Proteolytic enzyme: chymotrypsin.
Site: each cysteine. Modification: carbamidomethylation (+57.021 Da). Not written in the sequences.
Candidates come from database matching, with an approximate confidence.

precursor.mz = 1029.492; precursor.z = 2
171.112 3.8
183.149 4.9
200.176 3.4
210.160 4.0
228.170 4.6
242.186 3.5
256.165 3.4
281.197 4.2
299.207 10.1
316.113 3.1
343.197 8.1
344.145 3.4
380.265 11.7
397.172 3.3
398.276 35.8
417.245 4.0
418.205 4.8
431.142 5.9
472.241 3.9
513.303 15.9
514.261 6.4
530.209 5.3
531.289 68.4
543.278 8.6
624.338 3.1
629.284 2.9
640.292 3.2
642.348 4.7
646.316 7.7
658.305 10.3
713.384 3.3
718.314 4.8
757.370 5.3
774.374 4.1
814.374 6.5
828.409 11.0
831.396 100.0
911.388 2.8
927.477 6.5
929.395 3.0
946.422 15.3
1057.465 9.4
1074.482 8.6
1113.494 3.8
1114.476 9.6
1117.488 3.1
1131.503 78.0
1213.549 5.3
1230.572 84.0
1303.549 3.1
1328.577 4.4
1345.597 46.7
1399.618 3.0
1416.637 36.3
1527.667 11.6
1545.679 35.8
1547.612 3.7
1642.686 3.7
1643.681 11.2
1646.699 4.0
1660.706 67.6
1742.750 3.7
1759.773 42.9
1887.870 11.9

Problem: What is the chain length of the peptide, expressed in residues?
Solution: Length: 19 residues.

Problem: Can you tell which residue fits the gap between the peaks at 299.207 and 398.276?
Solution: It works out to 99.069, which fits valine (V) (residue mass 99.068).

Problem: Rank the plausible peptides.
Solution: GIKVDEADVGQDGQDNREL 99%

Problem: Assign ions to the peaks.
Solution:
| m/z | ion |
|---|---|
| 171.112 | b2 |
| 200.176 | internal-KV-CO |
| 228.170 | internal-KV |
| 242.186 | internal-IK |
| 281.197 | b3-H2O |
| 299.207 | b3 |
| 316.113 | internal-DEA |
| 343.197 | internal-KVD |
| 344.145 | internal-VDE |
| 380.265 | b4-H2O |
| 398.276 | b4 |
| 417.245 | y3 |
| 431.142 | internal-DEAD |
| 472.241 | internal-KVDE |
| 513.303 | b5 |
| 514.261 | y4-NH3 |
| 531.289 | y4 |
| 624.338 | b6-H2O |
| 629.284 | y5-NH3 |
| 642.348 | b6 |
| 646.316 | y5 |
| 713.384 | b7 |
| 774.374 | y6 |
| 814.374 | y7-NH3 |
| 828.409 | b8 |
| 831.396 | y7 |
| 927.477 | b9 |
| 929.395 | y8-NH3 |
| 946.422 | y8 |
| 1074.482 | y9 |
| 1113.494 | y10-H2O |
| 1114.476 | y10-NH3 |
| 1131.503 | y10 |
| 1213.549 | y11-NH3 |
| 1230.572 | y11 |
| 1328.577 | y12-NH3 |
| 1345.597 | y12 |
| 1399.618 | y13-NH3 |
| 1416.637 | y13 |
| 1545.679 | y14 |
| 1642.686 | y15-H2O |
| 1643.681 | y15-NH3 |
| 1660.706 | y15 |
| 1742.750 | y16-NH3 |
| 1759.773 | y16 |
| 1887.870 | y17 |

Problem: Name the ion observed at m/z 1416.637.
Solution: The peak at m/z 1416.637 is the ion y13, which here means the last 13 residues (ADVGQDGQDNREL), charge 1+.

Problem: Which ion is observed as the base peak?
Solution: m/z 831.396 is y7: the last 7 residues (GQDNREL), charge 1+.